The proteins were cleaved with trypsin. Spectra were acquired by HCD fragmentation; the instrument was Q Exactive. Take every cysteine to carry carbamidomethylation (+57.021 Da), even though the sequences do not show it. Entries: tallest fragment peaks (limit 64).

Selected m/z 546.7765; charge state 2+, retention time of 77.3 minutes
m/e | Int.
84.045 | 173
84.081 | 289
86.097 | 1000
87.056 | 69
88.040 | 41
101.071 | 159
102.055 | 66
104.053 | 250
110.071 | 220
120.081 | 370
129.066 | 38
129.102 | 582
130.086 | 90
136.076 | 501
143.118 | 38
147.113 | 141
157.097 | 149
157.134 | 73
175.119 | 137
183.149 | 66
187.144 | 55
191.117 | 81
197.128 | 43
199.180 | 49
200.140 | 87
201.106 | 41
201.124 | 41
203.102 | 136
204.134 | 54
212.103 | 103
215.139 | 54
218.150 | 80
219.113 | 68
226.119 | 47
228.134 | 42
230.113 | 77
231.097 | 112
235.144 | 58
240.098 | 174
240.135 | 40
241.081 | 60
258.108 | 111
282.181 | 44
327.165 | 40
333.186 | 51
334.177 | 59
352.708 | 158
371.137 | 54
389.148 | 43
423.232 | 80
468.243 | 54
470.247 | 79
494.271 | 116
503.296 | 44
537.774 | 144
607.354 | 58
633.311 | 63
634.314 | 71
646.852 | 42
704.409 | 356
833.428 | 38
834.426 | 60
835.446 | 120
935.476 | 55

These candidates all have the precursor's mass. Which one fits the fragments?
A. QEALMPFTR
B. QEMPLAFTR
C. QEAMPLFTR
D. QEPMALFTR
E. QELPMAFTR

B fits best. Count the b and y ions that match: 4 for A, 9 for B, 4 for C, 5 for D and 6 for E.

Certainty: 99%
Fragment annotation: 84.045: imm. E-H2O, 86.097: imm. L/I, 101.071: a1+, 102.055: imm. E, 104.053: imm. M, 120.081: imm. F, 175.119: y1+, 191.117: internal-AF-CO, 219.113: internal-AF, 230.113: a2+, 240.098: b2-H2O+, 241.081: b2-NH3+, 258.108: b2+, 282.181: internal-PLA, 352.708: y6++, 371.137: b3-H2O+, 389.148: b3+, 423.232: y3+, 494.271: y4+, 537.774: parent-H2O++, 607.354: y5+, 704.409: y6+, 835.446: y7+